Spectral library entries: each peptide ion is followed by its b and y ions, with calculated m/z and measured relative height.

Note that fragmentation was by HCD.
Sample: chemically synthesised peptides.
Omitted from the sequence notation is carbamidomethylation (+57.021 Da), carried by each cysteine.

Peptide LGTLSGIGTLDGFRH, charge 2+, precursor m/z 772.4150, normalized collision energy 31
156.077 (int. 4099) y1; 171.113 (int. 900) b2; 272.160 (int. 4099) b3
312.178 (int. 400) y2; 385.245 (int. 400) b4; 459.246 (int. 300) y3
472.277 (int. 600) b5; 516.268 (int. 5601) y4; 529.298 (int. 1000) b6
536.780 (int. 400) y10(2+); 580.296 (int. 600) y11(2+); 631.295 (int. 5200) y5
636.838 (int. 600) y12(2+); 642.382 (int. 400) b7; 687.362 (int. 400) y13(2+)
715.873 (int. 600) y14(2+); 744.379 (int. 2100) y6; 845.426 (int. 1700) y7
902.448 (int. 10000) y8; 1015.532 (int. 1801) y9; 1072.553 (int. 5498) y10
1159.585 (int. 6099) y11; 1272.670 (int. 600) y12; 1430.739 (int. 300) y14

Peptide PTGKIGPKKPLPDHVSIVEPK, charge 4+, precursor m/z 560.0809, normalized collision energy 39
147.113 (int. 2900) y1; 187.108 (int. 1100) y3(2+); 199.108 (int. 1100) b2
244.166 (int. 10000) y2; 256.129 (int. 200) b3; 373.208 (int. 400) y3
384.224 (int. 900) b4; 390.242 (int. 300) b8(2+); 454.290 (int. 400) b9(2+)
454.764 (int. 600) y8(2+); 472.277 (int. 500) y4; 489.621 (int. 900) b14(3+)
497.308 (int. 700) b5; 522.644 (int. 300) b15(3+); 551.654 (int. 600) b16(3+)
554.330 (int. 400) b6; 559.358 (int. 300) b11(2+); 560.803 (int. 1200) y10(2+)
585.361 (int. 300) y5; 589.349 (int. 100) b17(3+); 617.346 (int. 300) y11(2+)
665.386 (int. 300) b19(3+); 672.393 (int. 2200) y6; 729.919 (int. 100) y13(2+)
733.928 (int. 400) b14(2+); 771.461 (int. 800) y7; 779.477 (int. 300) b8
783.462 (int. 200) b15(2+); 826.978 (int. 200) b16(2+); 907.572 (int. 200) b9
908.520 (int. 300) y8; 1023.547 (int. 200) y9; 1070.628 (int. 100) y20(2+)
1120.600 (int. 600) y10; 1330.737 (int. 300) y12

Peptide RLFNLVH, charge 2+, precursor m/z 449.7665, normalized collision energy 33
156.077 (int. 10000) y1; 255.145 (int. 700) y2; 270.192 (int. 200) b2
417.261 (int. 400) b3; 531.304 (int. 3101) b4; 644.388 (int. 4099) b5
743.456 (int. 3101) b6